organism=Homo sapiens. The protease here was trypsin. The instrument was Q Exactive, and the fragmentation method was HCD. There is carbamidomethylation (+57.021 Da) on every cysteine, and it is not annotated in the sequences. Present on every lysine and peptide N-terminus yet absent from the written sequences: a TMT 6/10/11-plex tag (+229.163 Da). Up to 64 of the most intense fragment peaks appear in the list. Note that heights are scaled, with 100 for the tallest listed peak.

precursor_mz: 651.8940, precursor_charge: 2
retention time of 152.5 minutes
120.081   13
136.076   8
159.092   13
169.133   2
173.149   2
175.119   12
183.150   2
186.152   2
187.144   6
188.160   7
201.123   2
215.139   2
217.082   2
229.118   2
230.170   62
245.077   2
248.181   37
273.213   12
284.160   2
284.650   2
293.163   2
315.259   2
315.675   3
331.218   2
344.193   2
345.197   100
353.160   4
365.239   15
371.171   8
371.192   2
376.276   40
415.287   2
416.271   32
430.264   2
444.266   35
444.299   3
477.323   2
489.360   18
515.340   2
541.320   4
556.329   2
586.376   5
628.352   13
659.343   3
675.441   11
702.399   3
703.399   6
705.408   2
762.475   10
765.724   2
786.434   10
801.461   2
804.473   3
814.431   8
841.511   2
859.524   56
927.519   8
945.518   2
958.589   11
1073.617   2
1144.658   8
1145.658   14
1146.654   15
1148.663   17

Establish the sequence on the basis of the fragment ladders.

A precursor at m/z 651.8940 with charge 2+ means a neutral mass of 1301.773 Da.

The y series is read from the C-terminus and starts from water plus a proton (19.018):
y1 376.276: +357.258 = K(+229.16)
y2 489.360: +113.084 = L/I
y3 675.441: +186.081 = W
y4 762.475: +87.034 = S
y5 859.524: +97.049 = P
y6 958.589: +99.065 = V
From the last y ion up to MH+: 344.19 = D with the terminal +229.16

Starting from a proton (1.007), the b series reads from the N-terminus:
b1 345.197: +344.190 = D with the terminal +229.16
b2 444.266: +99.069 = V
b3 541.320: +97.054 = P
b4 628.352: +87.032 = S
b5 814.431: +186.079 = W
b6 927.519: +113.088 = L/I
Taking water and the last b ion from MH+ leaves 357.25 = K(+229.16)

Matched to DVPSWLK, 1301.775 Da calc. The ladders do not distinguish L from I.

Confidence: 99%
Peaks accounted for: 159.092 = imm. W, 230.170 = cleaved tag, 284.160 = internal VPS, 345.197 = b1, 353.160 = internal PSW-18, 371.171 = internal PSW, 376.276 = y1, 416.271 = a2, 430.264 = y5^2, 444.266 = b2, 489.360 = y2, 541.320 = b3, 628.352 = b4, 675.441 = y3, 762.475 = y4, 786.434 = a5, 814.431 = b5, 841.511 = y5-18, 859.524 = y5, 927.519 = b6, 958.589 = y6